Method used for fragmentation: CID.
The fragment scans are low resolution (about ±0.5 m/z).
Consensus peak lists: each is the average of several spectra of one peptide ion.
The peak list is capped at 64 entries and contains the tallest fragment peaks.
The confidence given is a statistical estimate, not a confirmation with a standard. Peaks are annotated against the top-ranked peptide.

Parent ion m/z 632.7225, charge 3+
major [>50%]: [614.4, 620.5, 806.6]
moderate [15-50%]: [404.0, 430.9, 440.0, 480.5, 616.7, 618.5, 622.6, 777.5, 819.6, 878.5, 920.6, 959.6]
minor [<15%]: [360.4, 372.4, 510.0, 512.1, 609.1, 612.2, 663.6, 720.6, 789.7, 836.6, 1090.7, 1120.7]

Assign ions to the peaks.
y4++ 360.4 | b3 372.4 | y5++ 404.0 | b7-H2O++ 430.9 | b7++ 440.0 | b8-H2O++ 480.5 | y7++ 510.0 | b5 614.4 | y3 620.5 | b6 777.5 | y5 806.6 | b7 878.5 | b8-H2O 959.6 | b9 1090.7

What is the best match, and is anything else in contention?
(+144.10)-GLGLEYTVISVGK(+144.10)K(+144.10) [confident, 99%]

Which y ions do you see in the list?
y3, y4, y5 and y7.